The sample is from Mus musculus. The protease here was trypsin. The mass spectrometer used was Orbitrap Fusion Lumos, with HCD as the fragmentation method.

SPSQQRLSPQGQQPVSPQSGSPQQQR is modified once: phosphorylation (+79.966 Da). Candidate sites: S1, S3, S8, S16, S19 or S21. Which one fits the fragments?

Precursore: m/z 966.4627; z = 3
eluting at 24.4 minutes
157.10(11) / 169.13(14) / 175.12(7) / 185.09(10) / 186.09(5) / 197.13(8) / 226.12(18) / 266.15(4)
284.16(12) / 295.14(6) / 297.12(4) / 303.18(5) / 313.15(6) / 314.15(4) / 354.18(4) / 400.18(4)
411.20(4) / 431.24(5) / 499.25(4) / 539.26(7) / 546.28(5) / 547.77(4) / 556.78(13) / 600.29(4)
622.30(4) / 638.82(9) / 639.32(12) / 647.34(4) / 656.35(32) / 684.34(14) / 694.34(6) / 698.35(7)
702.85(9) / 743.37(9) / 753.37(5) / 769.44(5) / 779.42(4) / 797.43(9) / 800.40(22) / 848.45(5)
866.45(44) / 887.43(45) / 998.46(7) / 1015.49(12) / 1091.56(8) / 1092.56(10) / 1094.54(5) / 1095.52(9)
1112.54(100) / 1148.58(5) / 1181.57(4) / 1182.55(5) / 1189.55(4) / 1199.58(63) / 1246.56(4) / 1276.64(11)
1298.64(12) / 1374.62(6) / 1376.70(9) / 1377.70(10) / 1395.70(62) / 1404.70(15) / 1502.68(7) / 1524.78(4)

For b4 at 400.18, b6 at 684.34 and b7 at 797.43, S8 gives a match and placement on S3 gives none. For b2 at 185.09, b6 at 684.34 and b7 at 797.43, S8 gives a match and placement on S1 gives none. The ion evidence from y11 at 1199.58, y12 at 1298.64 and y13 at 1395.70 matches a modified S8 and not a modification on S16. The modification is located at S8, i.e. SPSQQRLS(ph)PQGQQPVSPQSGSPQQQR.

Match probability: 98%
Identified fragments: a2 (157.10); int PV-28 (169.13); y1 (175.12); b2 (185.09); int QG (186.09); int PV (197.13); int PQ (226.12); int PVS-18 (266.15); int PVS (284.16); int PSQ-18 (295.14); y2 (303.18); int PSQ (313.15); int QGQ (314.15); int QQP (354.18); b4 (400.18); int PQGQ (411.20); y3 (431.24); y9-18^2 (499.25); int PQGQQ (539.26); b10-98^2 (546.28); y10-18^2 (547.77); y10^2 (556.78); y11^2 (600.29); b12-98^2 (638.82); y5-17 (639.32); y5 (656.35); b6 (684.34); y13^2 (698.35); b13-98^2 (702.85); y6 (743.37); y14-18^2 (753.37); a7 (769.44); b7-18 (779.42); b7 (797.43); y7 (800.40); b8-98 (866.45); y8 (887.43); y9-17 (998.46); y9 (1015.49); b10-98 (1091.56); b10-98 13C (1092.56); y10-18 (1094.54); y10-17 (1095.52); y10 (1112.54); b11-98 (1148.58); y11-18 (1181.57); y11-17 (1182.55); b10 (1189.55); y11 (1199.58); b11 (1246.56); b12-98 (1276.64); y12 (1298.64); b12 (1374.62); y13-18 (1377.70); y13 (1395.70); b13-98 (1404.70); b13 (1502.68)